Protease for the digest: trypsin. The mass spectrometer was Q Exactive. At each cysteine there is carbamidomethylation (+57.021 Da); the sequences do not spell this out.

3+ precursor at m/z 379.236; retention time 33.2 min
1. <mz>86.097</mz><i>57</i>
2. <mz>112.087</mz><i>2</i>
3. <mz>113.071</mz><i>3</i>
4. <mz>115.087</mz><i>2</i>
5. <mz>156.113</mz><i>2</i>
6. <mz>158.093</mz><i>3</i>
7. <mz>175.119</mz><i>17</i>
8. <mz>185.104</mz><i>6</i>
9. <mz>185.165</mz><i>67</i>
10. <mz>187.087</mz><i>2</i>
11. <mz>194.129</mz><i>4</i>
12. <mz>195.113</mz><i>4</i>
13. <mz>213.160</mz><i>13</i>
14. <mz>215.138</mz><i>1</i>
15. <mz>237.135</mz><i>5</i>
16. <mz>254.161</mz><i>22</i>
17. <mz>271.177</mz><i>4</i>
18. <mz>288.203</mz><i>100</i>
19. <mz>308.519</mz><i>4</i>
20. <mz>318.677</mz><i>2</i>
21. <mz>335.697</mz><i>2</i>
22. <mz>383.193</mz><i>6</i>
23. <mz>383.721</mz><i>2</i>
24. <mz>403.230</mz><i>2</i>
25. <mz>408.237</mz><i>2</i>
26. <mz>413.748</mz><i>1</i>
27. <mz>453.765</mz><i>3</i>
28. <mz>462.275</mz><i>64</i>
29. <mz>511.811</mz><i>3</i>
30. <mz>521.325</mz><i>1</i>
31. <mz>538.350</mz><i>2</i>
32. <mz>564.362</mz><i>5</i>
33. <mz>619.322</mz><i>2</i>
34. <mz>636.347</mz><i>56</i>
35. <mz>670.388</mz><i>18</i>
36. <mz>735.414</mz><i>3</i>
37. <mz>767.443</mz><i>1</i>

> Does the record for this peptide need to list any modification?
No, none.

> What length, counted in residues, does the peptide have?
10 amino acid residues.

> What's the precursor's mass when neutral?
1134.686 Da, i.e. (m/z − 1.00728) × 3.

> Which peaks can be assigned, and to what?
86.097  L/I immonium
112.087  R-NH3 immonium
158.093  y_1-NH3+
175.119  y_1+
185.165  a_2+
213.160  b_2+
254.161  PR internal
271.177  y_2-NH3+
288.203  y_2+
308.519  y_8+++
335.697  y_6++
383.193  PGLD internal
403.230  y_3+
408.237  PRPG internal
413.748  y_7++
453.765  y_8-NH3++
462.275  y_8++
511.811  y_9++
636.347  PRPGLD internal
670.388  y_6+

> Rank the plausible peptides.
LVPRPGLDLR
Probability correct: 0.99